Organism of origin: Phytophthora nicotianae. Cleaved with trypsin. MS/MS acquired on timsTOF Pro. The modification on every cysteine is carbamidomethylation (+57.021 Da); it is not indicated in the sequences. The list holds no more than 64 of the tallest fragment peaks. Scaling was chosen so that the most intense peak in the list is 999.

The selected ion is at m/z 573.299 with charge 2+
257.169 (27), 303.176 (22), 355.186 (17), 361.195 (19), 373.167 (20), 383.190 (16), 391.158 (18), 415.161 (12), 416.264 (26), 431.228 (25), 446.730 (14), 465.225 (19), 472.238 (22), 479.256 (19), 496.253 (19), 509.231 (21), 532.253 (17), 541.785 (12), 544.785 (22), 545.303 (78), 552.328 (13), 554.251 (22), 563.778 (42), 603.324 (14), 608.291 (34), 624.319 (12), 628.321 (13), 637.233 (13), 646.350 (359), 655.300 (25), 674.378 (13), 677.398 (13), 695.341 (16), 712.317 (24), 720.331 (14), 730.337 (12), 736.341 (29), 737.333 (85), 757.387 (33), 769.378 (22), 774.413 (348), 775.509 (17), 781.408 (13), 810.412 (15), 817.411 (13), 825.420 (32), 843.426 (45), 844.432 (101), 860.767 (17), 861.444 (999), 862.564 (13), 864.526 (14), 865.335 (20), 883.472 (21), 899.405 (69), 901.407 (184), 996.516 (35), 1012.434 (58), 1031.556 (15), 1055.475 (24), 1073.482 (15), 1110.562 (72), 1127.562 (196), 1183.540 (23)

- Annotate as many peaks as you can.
  303.176: y2
416.264: y3
431.228: y7²⁺
472.238: internal-QTEI
479.256: y8-NH3²⁺
544.785: y10²⁺
545.303: y4
646.350: y5
712.317: b8-H2O
730.337: b8
757.387: y6-NH3
774.413: y6
825.420: b9-H2O
843.426: b9
844.432: y7-NH3
861.444: y7
1031.556: y9

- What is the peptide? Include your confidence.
  GGGISQTEIQR
How sure: 99%

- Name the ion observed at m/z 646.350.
  The identity of the m/z 646.350 peak is y5: the last 5 residues (TEIQR), charge 1+.

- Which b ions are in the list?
  b8 and b9.